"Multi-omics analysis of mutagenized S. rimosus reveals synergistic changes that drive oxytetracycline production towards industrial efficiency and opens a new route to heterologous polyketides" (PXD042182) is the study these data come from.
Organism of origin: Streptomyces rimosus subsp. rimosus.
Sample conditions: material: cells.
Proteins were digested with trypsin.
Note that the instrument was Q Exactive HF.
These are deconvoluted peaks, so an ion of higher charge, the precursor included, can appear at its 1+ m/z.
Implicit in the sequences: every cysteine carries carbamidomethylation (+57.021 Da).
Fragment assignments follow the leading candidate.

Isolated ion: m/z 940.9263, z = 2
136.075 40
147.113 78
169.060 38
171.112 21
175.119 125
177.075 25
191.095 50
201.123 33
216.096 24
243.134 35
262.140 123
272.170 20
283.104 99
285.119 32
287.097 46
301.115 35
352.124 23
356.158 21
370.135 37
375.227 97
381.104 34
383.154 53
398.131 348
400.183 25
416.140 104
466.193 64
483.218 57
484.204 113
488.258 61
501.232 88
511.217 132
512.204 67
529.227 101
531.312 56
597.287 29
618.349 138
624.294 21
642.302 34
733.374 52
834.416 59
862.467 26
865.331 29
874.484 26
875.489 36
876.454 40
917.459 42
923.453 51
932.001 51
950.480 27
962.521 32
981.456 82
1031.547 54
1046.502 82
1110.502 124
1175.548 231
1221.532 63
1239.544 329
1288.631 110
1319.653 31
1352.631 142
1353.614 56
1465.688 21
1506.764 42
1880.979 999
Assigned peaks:
mz,ion
147.113,y1 +K
262.140,y2 +D
375.227,y3 +I
531.312,y5 +GV
618.349,y6 +S
733.374,y7 +D
834.416,y8 +T
981.456,y9 +M[+15.9949]
1110.502,y10 +E
1239.544,y11 +E
1352.631,y12 +I
1465.688,y13 +L
301.115,b3 +EGN
416.140,b4 +D
529.227,b5 +L
642.302,b6 +I
917.459,y9-CH4SO
1046.502,y10-CH4SO
1175.548,y11-CH4SO
1221.532,y11-H2O
1288.631,y12-CH4SO
169.060,b2-H2O
283.104,b3-H2O
398.131,b4-H2O
511.217,b5-H2O
512.204,b5-NH3
624.294,b6-H2O
501.232,a5
243.134,internal IE
287.097,internal GND
400.183,internal GNDL
Putative peptide: EGNDLIEEM[+15.9949]TDSGVIDK
Certainty: 0.99
Modified residues: oxidation on M9 | Formula: C76H125N19O34S | Theoretical neutral mass: 1879.8357 Da | Share of listed intensity explained: 56% | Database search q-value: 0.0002 | Source protein: ATP synthase subunit beta (atpD, A0ABY3YZ45) | Precursor neutral mass: 1879.838 Da | Order taken from the database: E1-N3, G13-V14